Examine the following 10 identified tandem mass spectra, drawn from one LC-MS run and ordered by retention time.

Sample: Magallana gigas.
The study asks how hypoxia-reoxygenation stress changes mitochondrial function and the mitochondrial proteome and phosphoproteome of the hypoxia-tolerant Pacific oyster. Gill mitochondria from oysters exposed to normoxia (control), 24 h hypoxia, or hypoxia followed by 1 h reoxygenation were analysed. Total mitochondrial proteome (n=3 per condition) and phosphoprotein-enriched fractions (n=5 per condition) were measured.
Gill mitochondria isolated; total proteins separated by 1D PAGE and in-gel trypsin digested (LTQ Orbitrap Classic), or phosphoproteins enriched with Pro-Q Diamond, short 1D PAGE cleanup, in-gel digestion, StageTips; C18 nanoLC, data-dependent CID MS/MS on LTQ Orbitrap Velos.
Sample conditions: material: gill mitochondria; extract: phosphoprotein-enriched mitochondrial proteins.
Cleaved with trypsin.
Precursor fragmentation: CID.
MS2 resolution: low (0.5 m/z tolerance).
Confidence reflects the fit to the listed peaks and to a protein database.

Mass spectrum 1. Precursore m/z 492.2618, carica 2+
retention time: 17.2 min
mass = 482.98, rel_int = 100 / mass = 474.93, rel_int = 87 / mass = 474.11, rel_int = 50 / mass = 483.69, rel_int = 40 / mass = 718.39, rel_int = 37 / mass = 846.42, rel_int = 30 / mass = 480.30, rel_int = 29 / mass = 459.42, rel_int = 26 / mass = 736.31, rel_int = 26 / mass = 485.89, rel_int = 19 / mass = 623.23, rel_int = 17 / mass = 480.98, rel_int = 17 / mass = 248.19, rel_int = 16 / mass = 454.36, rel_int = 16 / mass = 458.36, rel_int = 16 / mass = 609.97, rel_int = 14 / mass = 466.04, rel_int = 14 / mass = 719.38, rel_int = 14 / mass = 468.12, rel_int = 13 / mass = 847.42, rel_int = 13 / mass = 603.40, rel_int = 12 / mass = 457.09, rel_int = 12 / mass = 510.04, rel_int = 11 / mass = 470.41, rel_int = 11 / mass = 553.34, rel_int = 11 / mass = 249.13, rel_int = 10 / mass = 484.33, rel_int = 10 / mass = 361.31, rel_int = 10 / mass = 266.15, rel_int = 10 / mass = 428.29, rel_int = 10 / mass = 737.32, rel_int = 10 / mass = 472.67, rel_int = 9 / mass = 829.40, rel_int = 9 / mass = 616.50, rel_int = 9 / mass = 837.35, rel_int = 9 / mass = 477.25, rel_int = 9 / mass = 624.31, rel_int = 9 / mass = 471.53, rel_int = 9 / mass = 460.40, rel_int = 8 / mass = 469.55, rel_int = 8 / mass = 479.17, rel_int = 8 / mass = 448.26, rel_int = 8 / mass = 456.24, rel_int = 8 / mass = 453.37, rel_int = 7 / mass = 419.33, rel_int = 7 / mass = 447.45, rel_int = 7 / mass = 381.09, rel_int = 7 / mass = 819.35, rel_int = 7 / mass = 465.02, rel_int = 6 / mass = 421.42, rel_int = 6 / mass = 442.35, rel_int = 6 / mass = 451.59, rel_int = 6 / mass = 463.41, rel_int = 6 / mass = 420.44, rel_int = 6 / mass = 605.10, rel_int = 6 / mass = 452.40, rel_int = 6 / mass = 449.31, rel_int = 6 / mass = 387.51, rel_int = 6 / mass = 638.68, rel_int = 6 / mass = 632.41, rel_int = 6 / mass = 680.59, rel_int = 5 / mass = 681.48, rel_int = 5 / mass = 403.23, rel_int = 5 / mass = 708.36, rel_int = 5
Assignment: HQDEILTK (very high)
Ion assignments: 482.98 precursor-H2O^2+; 474.11 y4; 718.39 y6; 846.42 y7; 736.31 b6; 623.23 b5; 248.19 y2; 719.38 y6 13C; 847.42 y7 13C; 603.40 y5; 361.31 y3; 266.15 b2; 737.32 b6 13C; 829.40 y7-NH3; 837.35 b7; 624.31 b5 13C; 456.24 y4-H2O; 381.09 b3; 819.35 b7-H2O; 708.36 a6

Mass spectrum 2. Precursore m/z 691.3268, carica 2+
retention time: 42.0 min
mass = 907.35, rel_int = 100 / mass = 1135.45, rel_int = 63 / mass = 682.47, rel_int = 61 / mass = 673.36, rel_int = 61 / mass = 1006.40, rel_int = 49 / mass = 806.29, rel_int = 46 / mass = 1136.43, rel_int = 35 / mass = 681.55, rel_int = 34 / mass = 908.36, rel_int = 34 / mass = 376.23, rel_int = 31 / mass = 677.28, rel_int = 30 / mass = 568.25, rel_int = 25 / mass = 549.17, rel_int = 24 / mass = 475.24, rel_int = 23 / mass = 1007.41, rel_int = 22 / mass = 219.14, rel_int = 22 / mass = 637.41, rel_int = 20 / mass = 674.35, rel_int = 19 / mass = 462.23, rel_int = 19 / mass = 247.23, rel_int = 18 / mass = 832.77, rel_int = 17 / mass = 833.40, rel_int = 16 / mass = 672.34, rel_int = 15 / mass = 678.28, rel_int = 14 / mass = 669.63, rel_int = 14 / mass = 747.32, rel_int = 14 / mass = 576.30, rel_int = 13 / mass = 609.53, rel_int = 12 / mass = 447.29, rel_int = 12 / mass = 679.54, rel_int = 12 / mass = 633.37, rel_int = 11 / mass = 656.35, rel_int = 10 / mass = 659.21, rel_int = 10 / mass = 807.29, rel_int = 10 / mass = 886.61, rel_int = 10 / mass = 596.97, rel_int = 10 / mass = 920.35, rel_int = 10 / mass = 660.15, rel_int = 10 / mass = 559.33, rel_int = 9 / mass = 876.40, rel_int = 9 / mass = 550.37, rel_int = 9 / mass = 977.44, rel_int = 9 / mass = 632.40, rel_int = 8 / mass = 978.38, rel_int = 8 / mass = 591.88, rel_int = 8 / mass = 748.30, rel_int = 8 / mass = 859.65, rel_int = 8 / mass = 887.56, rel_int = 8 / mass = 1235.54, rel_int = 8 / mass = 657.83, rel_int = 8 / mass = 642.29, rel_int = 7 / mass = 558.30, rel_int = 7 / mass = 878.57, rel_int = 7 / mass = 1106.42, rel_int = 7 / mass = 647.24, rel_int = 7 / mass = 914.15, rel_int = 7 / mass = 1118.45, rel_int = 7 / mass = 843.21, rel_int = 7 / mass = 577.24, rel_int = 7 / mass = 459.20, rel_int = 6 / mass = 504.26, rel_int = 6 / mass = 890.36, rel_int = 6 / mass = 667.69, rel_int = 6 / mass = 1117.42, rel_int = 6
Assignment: FVEVTEQSGEEK (very high)
Ion assignments: 907.35 y8; 1135.45 y10; 682.47 precursor-H2O^2+; 1006.40 y9; 806.29 y7; 1136.43 y10 13C; 908.36 y8 13C; 376.23 b3; 677.28 y6; 568.25 y10^2+; 549.17 y5; 475.24 b4; 1007.41 y9 13C; 219.14 a2; 462.23 y4; 247.23 b2; 833.40 b7; 678.28 y6 13C; 576.30 b5; 447.29 a4; 807.29 y7 13C; 920.35 b8; 550.37 y5 13C; 977.44 b9; 1235.54 b11; 558.30 b5-H2O; 1106.42 b10; 1118.45 y10-NH3; 577.24 b5 13C; 890.36 y8-NH3; 1117.42 y10-H2O

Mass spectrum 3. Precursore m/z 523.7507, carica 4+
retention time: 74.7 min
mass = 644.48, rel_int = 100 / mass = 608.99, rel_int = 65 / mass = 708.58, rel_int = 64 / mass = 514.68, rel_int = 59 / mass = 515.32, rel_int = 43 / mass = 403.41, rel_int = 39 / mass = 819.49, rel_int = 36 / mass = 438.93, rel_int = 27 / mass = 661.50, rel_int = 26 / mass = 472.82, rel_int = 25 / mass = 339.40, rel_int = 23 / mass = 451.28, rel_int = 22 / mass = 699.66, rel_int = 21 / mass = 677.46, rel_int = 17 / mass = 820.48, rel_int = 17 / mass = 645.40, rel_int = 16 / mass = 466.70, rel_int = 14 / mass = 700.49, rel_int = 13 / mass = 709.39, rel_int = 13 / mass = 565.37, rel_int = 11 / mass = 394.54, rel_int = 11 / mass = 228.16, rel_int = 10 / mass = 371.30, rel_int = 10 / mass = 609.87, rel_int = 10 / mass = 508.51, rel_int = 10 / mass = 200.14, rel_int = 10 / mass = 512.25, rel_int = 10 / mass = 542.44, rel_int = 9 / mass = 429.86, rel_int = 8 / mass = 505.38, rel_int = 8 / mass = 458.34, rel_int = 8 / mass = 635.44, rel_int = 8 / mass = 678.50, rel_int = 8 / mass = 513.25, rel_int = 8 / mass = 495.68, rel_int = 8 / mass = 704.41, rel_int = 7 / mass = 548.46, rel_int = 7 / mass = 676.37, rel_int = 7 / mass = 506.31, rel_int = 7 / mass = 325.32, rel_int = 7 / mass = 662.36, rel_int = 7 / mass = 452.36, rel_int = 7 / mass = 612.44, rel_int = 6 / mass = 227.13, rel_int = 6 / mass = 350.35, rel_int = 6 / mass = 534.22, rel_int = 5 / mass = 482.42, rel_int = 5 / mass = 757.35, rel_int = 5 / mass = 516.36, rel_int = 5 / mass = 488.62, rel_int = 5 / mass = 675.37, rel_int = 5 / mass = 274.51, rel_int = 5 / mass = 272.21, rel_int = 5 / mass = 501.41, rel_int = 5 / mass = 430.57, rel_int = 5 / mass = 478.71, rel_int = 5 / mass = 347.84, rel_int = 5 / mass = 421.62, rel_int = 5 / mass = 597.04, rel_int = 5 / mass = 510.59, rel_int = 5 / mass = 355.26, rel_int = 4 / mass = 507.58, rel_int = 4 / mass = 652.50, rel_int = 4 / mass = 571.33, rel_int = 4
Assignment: VHLTPEQASDFYAEHYGK (very high)
Ion assignments: 644.48 y11^2+; 608.99 y10^2+; 708.58 y12^2+; 403.41 b7^2+; 438.93 b8^2+; 472.82 y12^3+; 339.40 b6^2+; 451.28 b4; 677.46 b6; 565.37 y9^2+; 678.50 b6 13C; 704.41 y6; 548.46 b5; 452.36 b4 13C; 482.42 b9^2+

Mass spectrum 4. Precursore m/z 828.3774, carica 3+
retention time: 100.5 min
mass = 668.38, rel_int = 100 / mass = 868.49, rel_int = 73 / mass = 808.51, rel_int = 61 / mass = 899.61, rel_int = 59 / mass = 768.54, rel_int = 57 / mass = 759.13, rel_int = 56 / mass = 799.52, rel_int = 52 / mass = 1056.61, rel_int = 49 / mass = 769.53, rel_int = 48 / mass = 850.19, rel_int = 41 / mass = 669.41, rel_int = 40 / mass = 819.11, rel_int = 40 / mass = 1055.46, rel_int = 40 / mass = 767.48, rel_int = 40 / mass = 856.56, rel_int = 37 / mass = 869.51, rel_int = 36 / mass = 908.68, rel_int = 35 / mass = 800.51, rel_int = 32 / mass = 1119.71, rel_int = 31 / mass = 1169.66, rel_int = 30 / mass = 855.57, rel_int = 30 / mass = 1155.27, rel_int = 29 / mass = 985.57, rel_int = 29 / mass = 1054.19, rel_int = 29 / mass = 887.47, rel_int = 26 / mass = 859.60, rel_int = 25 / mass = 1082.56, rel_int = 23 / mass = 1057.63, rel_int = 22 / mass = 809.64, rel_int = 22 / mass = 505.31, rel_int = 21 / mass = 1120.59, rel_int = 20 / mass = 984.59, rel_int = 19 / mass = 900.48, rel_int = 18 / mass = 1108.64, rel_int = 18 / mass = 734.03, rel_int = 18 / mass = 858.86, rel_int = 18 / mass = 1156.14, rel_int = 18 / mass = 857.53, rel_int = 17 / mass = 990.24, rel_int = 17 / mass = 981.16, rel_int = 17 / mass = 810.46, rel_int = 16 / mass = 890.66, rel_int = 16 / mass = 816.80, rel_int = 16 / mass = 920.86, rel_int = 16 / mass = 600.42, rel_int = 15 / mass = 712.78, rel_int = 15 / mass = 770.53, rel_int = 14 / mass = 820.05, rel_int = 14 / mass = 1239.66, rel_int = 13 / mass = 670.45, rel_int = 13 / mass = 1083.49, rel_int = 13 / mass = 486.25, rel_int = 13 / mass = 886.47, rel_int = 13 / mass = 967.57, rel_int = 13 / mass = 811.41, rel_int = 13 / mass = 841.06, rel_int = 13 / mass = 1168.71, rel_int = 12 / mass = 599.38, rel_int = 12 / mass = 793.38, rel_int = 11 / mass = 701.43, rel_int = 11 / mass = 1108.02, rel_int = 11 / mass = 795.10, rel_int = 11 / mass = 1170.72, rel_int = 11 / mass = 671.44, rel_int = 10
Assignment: AVSDTHMGTADDSLDVTVYQMAR (very high)
Ion assignments: 668.38 y5; 868.49 y7; 808.51 b16^2+; 759.13 b15^2+; 799.52 b8 or b16-H2O^2+; 669.41 y5 13C; 767.48 y6; 869.51 y7 13C; 908.68 b18^2+; 1119.71 b21^2+; 1155.27 b22^2+; 1054.19 b20^2+; 1082.56 y9; 505.31 y4; 858.86 b17^2+; 990.24 b19^2+; 981.16 b19-H2O^2+; 1083.49 y9 13C; 486.25 b10^2+; 967.57 y8; 701.43 b14^2+

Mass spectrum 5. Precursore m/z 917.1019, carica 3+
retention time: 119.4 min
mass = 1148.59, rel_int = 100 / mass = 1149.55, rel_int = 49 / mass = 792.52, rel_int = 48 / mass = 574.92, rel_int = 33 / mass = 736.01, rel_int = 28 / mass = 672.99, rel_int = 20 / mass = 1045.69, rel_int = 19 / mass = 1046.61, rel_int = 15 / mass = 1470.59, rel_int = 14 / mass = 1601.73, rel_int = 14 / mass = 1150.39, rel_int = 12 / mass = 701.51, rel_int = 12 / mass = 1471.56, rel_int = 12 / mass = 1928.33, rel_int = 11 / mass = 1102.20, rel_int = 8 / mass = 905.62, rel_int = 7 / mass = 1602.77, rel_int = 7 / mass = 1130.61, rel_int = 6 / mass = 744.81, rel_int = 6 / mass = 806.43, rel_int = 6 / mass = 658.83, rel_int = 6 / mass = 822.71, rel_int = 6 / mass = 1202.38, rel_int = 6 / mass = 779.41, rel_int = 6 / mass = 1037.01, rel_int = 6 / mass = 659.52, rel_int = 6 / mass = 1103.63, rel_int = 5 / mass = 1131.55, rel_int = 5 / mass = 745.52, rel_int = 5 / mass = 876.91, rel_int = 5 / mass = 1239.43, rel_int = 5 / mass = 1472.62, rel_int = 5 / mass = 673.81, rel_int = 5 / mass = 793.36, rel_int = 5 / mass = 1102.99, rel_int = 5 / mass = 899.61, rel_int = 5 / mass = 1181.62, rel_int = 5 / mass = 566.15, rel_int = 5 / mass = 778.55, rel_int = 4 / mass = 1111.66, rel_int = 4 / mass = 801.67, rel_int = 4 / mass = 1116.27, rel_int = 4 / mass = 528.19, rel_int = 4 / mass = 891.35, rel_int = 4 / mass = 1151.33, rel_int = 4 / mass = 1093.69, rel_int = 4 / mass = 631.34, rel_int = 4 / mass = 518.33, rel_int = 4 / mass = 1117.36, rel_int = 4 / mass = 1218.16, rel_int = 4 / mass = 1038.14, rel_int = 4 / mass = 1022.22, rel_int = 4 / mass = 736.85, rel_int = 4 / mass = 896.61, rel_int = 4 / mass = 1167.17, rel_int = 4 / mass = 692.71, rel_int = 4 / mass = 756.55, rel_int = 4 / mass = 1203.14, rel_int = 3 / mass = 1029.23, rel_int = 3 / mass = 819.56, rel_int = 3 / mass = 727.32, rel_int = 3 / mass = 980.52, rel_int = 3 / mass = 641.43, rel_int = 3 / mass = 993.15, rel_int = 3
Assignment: VPVTDYMTC[Carbamidomethyl]NYGSIPANTVMTSSLK (high)
Ion assignments: 1148.59 y11; 1149.55 y11 13C; 792.52 b14-H2O^2+; 574.92 y11^2+; 736.01 b13-H2O^2+; 672.99 b11^2+; 1470.59 b13-H2O; 1601.73 b14; 701.51 b12^2+; 1471.56 b13-H2O 13C; 1602.77 b14 13C; 1130.61 y11-H2O; 744.81 b13^2+; 806.43 b7; 1181.62 b10; 801.67 b14^2+; 631.34 y12^2+; 518.33 y5-NH3; 980.52 y9; 993.15 b18^2+

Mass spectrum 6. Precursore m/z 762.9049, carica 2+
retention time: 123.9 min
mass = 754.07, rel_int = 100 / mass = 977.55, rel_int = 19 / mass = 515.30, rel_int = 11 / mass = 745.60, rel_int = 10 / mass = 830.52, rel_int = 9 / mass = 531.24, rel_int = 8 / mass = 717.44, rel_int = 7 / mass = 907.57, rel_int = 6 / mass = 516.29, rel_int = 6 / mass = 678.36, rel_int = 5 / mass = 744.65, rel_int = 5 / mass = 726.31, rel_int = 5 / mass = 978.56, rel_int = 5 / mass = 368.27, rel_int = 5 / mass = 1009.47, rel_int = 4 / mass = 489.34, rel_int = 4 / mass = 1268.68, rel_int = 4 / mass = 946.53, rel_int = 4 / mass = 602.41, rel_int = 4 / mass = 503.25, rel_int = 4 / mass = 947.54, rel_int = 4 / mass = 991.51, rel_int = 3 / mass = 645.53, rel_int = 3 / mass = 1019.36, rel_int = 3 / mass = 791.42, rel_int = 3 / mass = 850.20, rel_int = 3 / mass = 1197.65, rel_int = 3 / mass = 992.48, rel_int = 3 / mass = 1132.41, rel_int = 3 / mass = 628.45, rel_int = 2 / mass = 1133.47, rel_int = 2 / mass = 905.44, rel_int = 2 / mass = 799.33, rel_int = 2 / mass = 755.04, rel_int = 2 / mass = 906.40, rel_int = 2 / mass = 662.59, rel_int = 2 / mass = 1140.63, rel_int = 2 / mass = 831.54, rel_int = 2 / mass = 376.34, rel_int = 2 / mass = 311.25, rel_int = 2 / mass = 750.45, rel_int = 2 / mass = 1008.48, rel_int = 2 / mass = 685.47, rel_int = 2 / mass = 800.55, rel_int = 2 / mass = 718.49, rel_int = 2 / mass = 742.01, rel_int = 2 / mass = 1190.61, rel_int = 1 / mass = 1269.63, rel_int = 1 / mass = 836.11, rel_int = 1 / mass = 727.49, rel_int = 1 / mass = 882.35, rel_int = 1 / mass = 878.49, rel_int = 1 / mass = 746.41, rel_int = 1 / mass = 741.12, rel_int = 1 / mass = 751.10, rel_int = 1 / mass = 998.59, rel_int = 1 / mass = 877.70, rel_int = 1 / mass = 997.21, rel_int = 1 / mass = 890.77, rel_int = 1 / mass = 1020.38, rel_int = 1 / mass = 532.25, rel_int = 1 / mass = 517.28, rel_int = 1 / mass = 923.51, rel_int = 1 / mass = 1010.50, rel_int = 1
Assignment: QQAGYFLDILQTK (very high)
Ion assignments: 754.07 precursor-H2O^2+; 977.55 y8; 830.52 y7; 531.24 b5-NH3; 717.44 y6; 678.36 b6-NH3; 978.56 y8 13C; 368.27 b4-NH3; 489.34 y4; 1268.68 y11; 602.41 y5; 791.42 b7-NH3; 1197.65 y10; 905.44 b8-H2O; 1140.63 y9; 831.54 y7 13C; 376.34 y3; 311.25 b3-NH3; 718.49 y6 13C; 1269.63 y11 13C; 532.25 b5-NH3 13C

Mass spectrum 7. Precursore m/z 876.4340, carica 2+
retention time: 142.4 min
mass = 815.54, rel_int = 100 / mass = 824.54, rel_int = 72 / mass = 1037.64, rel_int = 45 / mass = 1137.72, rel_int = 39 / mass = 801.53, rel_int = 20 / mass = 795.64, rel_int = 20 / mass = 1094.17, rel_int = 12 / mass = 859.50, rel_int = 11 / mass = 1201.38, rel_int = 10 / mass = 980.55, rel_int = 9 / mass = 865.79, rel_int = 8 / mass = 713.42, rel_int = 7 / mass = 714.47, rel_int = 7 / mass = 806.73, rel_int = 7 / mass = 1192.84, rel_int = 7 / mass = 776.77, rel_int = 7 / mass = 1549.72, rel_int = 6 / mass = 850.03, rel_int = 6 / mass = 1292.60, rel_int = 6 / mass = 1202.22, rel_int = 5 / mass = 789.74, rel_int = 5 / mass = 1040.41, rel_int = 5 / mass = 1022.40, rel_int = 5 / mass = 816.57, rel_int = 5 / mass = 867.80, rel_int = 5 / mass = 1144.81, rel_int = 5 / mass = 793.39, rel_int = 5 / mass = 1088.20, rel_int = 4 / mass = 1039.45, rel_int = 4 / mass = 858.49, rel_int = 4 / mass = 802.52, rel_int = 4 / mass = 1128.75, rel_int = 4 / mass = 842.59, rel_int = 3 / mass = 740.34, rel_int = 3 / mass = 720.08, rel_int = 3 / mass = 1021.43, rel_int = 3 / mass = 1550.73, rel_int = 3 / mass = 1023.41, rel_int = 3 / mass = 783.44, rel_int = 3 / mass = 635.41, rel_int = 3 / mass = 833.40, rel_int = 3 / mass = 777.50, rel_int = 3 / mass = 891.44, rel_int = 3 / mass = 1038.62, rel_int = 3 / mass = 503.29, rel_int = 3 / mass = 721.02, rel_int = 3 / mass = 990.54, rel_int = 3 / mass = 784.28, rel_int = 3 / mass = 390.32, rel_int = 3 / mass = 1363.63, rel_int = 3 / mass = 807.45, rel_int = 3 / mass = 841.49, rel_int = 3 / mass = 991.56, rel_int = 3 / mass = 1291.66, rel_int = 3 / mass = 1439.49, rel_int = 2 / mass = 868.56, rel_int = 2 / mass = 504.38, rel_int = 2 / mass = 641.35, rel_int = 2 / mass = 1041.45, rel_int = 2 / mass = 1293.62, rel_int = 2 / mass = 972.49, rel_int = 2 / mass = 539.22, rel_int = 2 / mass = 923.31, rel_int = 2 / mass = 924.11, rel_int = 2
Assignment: EALFGDENYPILWGK (high)
Ion assignments: 859.50 y7-NH3 or b8-NH3; 713.42 y6; 1022.40 b9-NH3; 1039.45 b9; 1021.43 b9-H2O; 1023.41 b9-NH3 13C; 503.29 y4; 990.54 y8; 390.32 y3; 1291.66 y11

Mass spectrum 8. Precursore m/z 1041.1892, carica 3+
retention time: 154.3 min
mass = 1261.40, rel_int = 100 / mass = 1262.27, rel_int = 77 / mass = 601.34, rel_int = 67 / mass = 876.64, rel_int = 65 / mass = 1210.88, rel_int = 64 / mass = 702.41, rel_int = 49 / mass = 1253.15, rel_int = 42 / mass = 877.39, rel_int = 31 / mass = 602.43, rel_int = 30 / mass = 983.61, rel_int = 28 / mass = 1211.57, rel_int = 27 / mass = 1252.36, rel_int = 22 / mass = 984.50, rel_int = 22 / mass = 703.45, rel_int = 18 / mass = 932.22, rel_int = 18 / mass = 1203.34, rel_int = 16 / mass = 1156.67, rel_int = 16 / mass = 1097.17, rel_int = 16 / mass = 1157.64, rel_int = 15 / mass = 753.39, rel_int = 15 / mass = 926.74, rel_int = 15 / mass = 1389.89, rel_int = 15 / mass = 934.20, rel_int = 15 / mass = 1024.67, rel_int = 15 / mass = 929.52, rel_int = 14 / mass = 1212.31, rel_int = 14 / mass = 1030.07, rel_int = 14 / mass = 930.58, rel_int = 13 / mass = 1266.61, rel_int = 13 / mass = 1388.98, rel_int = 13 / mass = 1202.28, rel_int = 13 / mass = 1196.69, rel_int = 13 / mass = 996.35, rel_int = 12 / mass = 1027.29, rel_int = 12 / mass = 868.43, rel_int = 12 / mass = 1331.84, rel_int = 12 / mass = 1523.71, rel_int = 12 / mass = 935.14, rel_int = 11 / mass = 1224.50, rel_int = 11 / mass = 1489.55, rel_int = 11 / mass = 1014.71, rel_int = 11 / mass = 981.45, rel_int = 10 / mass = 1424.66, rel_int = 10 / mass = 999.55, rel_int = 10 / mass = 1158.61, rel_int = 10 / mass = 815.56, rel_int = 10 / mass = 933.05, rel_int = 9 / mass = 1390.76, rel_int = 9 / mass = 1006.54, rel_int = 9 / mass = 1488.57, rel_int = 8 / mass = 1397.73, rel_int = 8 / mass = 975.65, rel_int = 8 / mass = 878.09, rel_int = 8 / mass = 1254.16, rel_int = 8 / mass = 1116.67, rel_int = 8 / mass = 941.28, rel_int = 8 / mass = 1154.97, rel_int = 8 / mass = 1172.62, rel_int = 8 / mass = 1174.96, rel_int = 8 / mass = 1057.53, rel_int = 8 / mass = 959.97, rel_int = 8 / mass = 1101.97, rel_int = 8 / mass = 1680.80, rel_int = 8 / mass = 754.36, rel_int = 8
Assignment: AELEKDYM[Oxidation]IDWITNQVVQNITPDLEK (high)
Ion assignments: 1261.40 b21^2+; 601.34 y5; 1210.88 b20^2+; 702.41 y6; 602.43 y5 13C; 983.61 b16^2+; 1252.36 b21-H2O^2+; 703.45 y6 13C; 1156.67 y10; 1097.17 b18^2+; 934.20 b15^2+; 929.52 y8; 996.35 b8; 1523.71 b12; 1224.50 b10; 815.56 y7; 1488.57 b25^2+; 1057.53 y9

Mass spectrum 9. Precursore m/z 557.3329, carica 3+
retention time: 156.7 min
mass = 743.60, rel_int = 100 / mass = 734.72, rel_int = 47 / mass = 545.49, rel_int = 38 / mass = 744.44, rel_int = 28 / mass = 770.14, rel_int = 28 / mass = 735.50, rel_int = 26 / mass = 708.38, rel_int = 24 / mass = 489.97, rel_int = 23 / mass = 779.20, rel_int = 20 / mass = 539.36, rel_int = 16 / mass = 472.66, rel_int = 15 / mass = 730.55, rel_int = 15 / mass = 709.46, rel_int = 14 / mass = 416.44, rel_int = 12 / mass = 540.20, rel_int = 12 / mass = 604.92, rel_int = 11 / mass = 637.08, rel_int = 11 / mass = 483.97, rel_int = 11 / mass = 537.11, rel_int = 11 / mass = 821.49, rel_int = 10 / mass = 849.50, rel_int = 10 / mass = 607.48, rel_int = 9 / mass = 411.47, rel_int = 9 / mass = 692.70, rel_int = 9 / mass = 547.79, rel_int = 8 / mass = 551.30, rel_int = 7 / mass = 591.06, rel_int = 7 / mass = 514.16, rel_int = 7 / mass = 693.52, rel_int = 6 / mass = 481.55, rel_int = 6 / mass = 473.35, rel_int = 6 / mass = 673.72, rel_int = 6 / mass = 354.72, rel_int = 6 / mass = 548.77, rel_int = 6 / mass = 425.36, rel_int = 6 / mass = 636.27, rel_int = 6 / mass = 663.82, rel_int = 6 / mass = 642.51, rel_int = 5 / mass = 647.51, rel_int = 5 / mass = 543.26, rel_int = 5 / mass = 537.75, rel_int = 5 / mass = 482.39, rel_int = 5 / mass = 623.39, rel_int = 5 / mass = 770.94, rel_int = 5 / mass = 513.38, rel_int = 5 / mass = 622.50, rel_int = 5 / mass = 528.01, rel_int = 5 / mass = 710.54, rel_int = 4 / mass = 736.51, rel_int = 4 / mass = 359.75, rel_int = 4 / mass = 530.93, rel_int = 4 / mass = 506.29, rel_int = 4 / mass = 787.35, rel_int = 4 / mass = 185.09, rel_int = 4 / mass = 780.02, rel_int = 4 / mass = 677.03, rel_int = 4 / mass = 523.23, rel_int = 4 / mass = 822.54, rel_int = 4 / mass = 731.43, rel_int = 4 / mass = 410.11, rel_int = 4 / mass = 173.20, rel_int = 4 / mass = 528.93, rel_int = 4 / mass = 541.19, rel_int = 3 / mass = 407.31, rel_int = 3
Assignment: IATLAHEILTTVLFK (very high)
Ion assignments: 743.60 y13^2+; 734.72 y13-H2O^2+; 770.14 y14-H2O^2+; 708.38 y6; 779.20 y14^2+; 709.46 y6 13C; 416.44 b8-H2O^2+; 821.49 y7; 849.50 b8; 607.48 y5 or b6; 411.47 y7^2+; 425.36 b8^2+; 506.29 y4; 185.09 b2; 822.54 y7 13C; 407.31 y3

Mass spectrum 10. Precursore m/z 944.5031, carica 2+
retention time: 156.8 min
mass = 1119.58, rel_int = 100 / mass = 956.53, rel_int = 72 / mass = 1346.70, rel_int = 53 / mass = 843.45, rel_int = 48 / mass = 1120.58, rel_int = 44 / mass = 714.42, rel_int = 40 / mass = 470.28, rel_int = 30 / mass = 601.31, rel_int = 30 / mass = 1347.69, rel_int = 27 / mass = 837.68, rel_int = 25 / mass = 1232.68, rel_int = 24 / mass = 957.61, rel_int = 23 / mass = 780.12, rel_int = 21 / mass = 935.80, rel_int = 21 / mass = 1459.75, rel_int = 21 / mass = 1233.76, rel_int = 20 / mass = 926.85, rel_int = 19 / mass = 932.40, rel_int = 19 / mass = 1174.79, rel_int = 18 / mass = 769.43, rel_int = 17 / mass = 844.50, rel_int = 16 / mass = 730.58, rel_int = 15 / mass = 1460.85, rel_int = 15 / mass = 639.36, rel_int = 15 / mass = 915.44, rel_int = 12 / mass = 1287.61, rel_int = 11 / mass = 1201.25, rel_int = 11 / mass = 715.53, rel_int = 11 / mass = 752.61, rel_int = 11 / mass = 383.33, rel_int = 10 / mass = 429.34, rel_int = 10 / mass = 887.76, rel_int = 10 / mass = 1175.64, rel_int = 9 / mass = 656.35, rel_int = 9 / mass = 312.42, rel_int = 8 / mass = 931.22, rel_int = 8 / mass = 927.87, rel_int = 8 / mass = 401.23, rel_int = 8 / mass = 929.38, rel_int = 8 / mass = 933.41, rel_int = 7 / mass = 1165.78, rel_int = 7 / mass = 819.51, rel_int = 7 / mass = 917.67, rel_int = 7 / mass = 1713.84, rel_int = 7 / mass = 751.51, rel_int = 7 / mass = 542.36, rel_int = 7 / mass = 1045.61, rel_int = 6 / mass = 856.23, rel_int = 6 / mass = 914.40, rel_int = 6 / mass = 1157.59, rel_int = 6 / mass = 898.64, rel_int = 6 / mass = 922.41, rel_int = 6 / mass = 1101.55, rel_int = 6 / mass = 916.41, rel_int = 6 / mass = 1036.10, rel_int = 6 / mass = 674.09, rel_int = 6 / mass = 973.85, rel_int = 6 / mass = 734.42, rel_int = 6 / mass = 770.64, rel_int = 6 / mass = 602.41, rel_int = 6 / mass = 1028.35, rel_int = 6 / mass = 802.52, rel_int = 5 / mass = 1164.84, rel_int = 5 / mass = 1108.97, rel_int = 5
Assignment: LTDVINLYLELMSAHR (very high)
Ion assignments: 1119.58 y9; 956.53 y8; 1346.70 y11; 843.45 y7; 1120.58 y9 13C; 714.42 y6; 470.28 y4; 601.31 y5; 1347.69 y11 13C; 837.68 y14^2+; 1232.68 y10; 957.61 y8 13C; 780.12 y13^2+; 935.80 precursor-H2O^2+; 1459.75 y12; 1233.76 y10 13C; 932.40 b8; 1174.79 b10; 769.43 b7; 844.50 y7 13C; 730.58 y12^2+; 1460.85 y12 13C; 639.36 b6-NH3; 915.44 b8-NH3; 1287.61 b11; 715.53 y6 13C; 383.33 y3; 429.34 b4; 1175.64 b10 13C; 656.35 b6; 401.23 a4; 933.41 b8 13C; 1713.84 b15; 751.51 b7-H2O; 542.36 b5; 1045.61 b9; 914.40 b8-H2O; 1157.59 b10-NH3; 1101.55 y9-H2O; 916.41 b8-NH3 13C; 674.09 y11^2+; 602.41 y5 13C